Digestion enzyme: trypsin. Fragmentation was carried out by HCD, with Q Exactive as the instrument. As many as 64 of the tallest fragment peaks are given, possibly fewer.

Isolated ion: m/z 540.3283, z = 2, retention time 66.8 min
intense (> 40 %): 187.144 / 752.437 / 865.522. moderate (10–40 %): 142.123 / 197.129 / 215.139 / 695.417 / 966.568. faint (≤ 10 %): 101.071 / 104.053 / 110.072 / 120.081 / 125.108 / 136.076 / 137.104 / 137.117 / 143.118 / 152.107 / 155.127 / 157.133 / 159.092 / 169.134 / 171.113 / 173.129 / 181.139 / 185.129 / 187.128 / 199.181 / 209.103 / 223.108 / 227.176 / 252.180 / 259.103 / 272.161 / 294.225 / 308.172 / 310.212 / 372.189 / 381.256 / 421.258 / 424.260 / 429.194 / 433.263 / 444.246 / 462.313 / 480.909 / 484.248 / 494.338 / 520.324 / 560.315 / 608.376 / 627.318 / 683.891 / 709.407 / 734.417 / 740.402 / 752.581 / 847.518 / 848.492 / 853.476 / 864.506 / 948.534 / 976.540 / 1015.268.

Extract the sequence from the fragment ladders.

Precursor record: m/z 540.3283 | charge 2+ | neutral mass 1078.642 Da.

With water plus a proton (19.018) as the starting point, the y ladder from the C-terminus reads:
y1 181.139: +162.121 = R(+6.02)
y2 294.225: +113.086 = L/I
y3 381.256: +87.031 = S
y4 494.338: +113.082 = L/I
y6 695.417: +201.079 = a gap, perhaps N + S
y7 752.437: +57.020 = G
y8 865.522: +113.085 = L/I
y9 966.568: +101.046 = T
How far from the last y ion to MH+? 113.08 = L/I

Reading, N- to C-terminus: LTLG<201.079>LSLR[+6.0201] (unresolved stretches are given as masses). L = Leu or Ile.

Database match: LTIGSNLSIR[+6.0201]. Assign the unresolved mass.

SN accounts for the 201.079 gap (calc. 201.075).
Total: 1078.644 Da calculated, 1078.642 Da from the precursor.

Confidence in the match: high, 99%
Fragment matches: 181.139 -> y1, 294.225 -> y2, 381.256 -> y3, 494.338 -> y4, 695.417 -> y6, 752.437 -> y7, 865.522 -> y8, 433.263 -> y8++, 966.568 -> y9, 215.139 -> b2, 847.518 -> y8-H2O, 848.492 -> y8-NH3, 424.260 -> y8-H2O++, 197.129 -> b2-H2O, 310.212 -> b3-H2O, 187.144 -> a2, 143.118 -> IG-CO internal, 171.113 -> IG internal, 259.103 -> GSN internal, 272.161 -> TIG internal, 372.189 -> IGSN internal